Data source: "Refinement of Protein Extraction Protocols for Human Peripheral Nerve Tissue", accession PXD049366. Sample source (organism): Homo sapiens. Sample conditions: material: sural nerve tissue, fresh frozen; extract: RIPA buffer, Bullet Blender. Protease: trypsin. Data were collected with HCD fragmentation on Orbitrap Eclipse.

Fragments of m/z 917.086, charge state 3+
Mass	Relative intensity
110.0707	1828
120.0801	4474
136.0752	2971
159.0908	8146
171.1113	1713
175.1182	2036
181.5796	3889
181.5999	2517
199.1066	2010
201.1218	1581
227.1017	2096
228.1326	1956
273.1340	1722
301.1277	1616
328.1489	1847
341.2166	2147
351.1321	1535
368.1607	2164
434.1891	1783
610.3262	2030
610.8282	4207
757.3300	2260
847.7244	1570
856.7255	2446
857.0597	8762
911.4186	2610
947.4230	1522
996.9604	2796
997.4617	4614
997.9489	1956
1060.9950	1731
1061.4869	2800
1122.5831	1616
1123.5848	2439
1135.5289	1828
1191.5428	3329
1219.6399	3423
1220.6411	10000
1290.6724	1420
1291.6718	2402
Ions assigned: 368.1607 is y2; 757.3300 is y5; 199.1066 is b2; 328.1489 is b3; 947.4230 is b17^2+; 996.9604 is b18^2+; 1060.9950 is b19^2+; 1191.5428 is b21^2+; 171.1113 is a2; 911.4186 is precursor-NH3^3+; 110.0707 is H immonium; 120.0801 is F immonium; 136.0752 is Y immonium; 159.0908 is W immonium; 997.4617 is b18^2+ 13C
Candidate: TPEVTC(cam)VVVDVSHEDPEVQFNWY
Conf.: 85%
Modifications: carbamidomethylation on C6
Theoretical neutral mass: 2748.2377 Da
Organism: Homo sapiens
Observed mass: 2748.236 Da
Cleavage: one end was not made by the enzyme
Order taken from the database: T1-P2, V4-E17, F20-N21, W22-Y23